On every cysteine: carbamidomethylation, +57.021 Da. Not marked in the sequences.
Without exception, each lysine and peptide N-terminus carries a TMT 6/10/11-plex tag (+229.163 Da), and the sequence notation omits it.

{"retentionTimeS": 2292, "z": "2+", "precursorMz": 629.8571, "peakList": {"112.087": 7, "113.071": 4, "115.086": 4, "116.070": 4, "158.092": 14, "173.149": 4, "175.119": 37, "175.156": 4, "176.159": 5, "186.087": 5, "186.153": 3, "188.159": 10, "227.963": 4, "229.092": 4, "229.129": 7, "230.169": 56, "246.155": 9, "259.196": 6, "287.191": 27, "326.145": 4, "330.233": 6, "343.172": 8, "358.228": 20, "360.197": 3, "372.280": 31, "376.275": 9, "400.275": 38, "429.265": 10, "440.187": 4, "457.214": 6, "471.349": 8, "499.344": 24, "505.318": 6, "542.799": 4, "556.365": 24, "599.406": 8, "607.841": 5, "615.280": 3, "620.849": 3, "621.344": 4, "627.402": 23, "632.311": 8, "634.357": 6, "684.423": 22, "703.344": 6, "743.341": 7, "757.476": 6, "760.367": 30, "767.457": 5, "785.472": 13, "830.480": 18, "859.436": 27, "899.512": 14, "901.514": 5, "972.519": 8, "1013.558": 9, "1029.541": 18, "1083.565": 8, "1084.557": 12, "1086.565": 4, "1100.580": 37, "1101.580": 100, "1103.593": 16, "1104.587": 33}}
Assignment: GLVGAGTNNAR - firm, 99%
Modified residues: only the fixed ones
Chemical formula: C49[13C]4H92N17[15N]O17
Monoisotopic mass: 1257.6992 Da
Intensity explained: 58%
Bond coverage: 10 of 10
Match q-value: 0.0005
Source protein: 26S proteasome non-ATPase regulatory subunit 2 (Rpn1, Q9VW54)
Location: 741-751
Neutral mass: 1257.700 Da
Peptide ends: one end was not made by the enzyme
Matched peaks: 112.087 immonium R-17 | 158.092 y1-17 | 175.119 y1 | 186.087 internal-NA | 229.092 internal-NN | 229.129 y2-17 | 230.169 cleaved tag | 246.155 y2 | 259.196 a1 | 287.191 b1 | 343.172 y3-17 | 360.197 y3 | 372.280 a2 | 400.275 b2 | 457.214 y4-17 | 471.349 a3 | 499.344 b3 | 556.365 b4 | 599.406 a5 | 615.280 y6-17 | 620.849 prec-18(2+) | 621.344 prec-17(2+) | 627.402 b5 | 632.311 y6 | 684.423 b6 | 703.344 y7 | 743.341 y8-17 | 757.476 a7 | 760.367 y8 | 767.457 b7-18 | 785.472 b7 | 859.436 y9 | 899.512 b8 | 972.519 y10 | 1013.558 b9

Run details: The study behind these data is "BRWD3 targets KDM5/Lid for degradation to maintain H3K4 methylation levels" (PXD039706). Sample source (organism): Drosophila melanogaster. The sample was digested using trypsin. Instrument = Orbitrap Fusion; fragmentation = HCD.